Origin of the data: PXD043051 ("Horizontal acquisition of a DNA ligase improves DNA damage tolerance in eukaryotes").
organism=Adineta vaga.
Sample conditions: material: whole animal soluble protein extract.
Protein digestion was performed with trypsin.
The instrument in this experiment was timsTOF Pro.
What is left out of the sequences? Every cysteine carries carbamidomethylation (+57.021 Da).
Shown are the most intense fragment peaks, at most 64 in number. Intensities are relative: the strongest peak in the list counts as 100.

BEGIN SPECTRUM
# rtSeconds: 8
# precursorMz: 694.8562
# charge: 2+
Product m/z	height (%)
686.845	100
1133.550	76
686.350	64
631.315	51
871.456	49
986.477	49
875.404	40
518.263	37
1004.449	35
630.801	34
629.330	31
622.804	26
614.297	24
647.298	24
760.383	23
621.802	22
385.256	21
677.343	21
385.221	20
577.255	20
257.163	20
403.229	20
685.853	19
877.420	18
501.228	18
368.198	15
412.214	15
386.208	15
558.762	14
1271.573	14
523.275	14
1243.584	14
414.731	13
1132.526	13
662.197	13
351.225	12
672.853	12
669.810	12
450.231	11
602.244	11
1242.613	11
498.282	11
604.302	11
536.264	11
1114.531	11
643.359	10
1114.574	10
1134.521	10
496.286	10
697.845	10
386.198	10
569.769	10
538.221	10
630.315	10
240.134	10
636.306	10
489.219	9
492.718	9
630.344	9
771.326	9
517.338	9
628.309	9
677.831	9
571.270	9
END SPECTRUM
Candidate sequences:
  KQKEDLEDQQK (prob. 0.99)
Chemical formula: C57H97N17O23
Calculated mass: 1387.6943 Da
Mass error: +2.5 ppm
Intensity explained: 47%
Observed mass: 1387.698 Da
Order taken from the database: none
Interpreted peaks:
mz,ion
240.134,b2-NH3
257.163,b2
385.221,y3-H2O
385.256,b3
386.208,y3-NH3
403.229,y3
496.286,b4-H2O
501.228,y4-NH3
518.263,y4
621.802,b10++
629.330,b5
630.801,y10++
647.298,y5
685.853,parent-H2O++
686.350,parent-NH3++
760.383,y6
871.456,b7
875.404,y7
986.477,b8
1004.449,y8
1114.531,b9
1132.526,y9
1242.613,b10
1243.584,y10-NH3